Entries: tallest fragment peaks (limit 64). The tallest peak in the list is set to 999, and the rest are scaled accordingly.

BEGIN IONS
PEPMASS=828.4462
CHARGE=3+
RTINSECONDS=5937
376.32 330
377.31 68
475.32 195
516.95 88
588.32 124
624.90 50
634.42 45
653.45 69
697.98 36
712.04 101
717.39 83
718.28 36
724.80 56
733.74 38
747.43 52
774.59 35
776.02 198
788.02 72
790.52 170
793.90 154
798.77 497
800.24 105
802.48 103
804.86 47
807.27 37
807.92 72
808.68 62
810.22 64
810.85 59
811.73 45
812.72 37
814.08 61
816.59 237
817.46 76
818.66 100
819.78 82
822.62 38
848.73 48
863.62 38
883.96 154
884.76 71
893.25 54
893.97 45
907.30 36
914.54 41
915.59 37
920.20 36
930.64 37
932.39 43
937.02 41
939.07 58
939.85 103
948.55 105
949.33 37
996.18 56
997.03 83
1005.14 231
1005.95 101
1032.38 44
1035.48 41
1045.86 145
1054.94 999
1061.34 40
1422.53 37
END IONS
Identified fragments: 376.32 (y1), 377.31 (y1+i), 475.32 (y2), 588.32 (y3), 634.42 (b3), 712.04 (b11²⁺), 717.39 (y4), 718.28 (y4+i), 724.80 (y12²⁺), 747.43 (b4), 818.66 (y5), 883.96 (b14²⁺), 914.54 (y6-H2O), 932.39 (y6), 939.85 (b15-H2O²⁺ or b15-NH3²⁺), 948.55 (b15²⁺), 1005.14 (b16²⁺), 1035.48 (b6), 1054.94 (b17²⁺)
Top hit: [TMT6plex]-QYLLC[Carbamidomethyl]QGSSGVENTELVK[TMT6plex] (confidence 0.99)
Modifications: a TMT 6/10/11-plex tag on the N-terminus, carbamidomethylation on C5 and a TMT 6/10/11-plex tag on K18
Elemental formula: C102[13C]8H181N25[15N]2O35S
Monoisotopic mass: 2482.3143 Da
Bond coverage: 10 of 17
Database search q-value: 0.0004
Neutral mass: 2482.317 Da

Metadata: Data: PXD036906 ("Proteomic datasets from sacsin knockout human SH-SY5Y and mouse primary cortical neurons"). Biological source: Mus musculus. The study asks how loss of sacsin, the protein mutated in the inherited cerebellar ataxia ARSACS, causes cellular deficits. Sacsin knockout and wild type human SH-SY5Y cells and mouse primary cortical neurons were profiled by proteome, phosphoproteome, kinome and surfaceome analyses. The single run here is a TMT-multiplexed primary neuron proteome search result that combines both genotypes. Proteins were subjected to digestion with trypsin. Note that fragmentation was by CID. Fragment masses are of low resolution, good to about 0.5 m/z.